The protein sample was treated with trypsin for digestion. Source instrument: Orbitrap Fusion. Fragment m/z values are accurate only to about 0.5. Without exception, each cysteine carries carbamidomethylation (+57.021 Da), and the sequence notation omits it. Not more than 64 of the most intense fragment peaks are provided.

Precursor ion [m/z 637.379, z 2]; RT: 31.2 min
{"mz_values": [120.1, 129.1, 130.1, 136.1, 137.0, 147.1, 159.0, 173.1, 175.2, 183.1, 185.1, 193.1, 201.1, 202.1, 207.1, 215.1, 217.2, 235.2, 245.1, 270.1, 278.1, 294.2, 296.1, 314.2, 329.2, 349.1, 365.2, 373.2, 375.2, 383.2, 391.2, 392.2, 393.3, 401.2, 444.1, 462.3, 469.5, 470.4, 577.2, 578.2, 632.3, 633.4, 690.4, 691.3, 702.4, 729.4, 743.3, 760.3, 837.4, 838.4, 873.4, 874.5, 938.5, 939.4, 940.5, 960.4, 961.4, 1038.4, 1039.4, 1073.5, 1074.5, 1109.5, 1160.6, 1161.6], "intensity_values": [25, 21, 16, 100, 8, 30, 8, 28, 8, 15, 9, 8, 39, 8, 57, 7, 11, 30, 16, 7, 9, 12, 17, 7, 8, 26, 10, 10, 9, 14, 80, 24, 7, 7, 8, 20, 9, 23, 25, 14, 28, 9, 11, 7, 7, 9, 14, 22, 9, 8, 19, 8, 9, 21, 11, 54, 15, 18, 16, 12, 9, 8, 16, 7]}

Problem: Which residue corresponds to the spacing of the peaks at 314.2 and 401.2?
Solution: The two peaks differ by 87.0; this matches serine (S), residue mass 87.0.

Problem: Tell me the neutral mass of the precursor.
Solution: It comes to 1272.743 Da, via (m/z − 1.00728) × 2.

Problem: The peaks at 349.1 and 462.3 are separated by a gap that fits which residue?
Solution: The interval measures 113.2 and matches leucine or isoleucine (L/I), residue mass 113.1.

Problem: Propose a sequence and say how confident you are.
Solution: ISISLQGIIAMK 0.99

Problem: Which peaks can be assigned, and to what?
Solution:
- y1, 147.1
- y2, 278.1
- y3, 349.1
- y4, 462.3
- y6, 632.3
- y7, 760.3
- y8, 873.4
- y9, 960.4
- y10, 1073.5
- y11, 1160.6
- b2, 201.1
- b3, 314.2
- b4, 401.2
- y1-18, 129.1
- y4-18, 444.1
- b2-18, 183.1
- b3-18, 296.1
- b4-18, 383.2
- b11-18, 1109.5
- a2, 173.1
- a4, 373.2
- y6 isotope, 633.4
- y8 isotope, 874.5
- y9 isotope, 961.4
- y10 isotope, 1074.5
- y11 isotope, 1161.6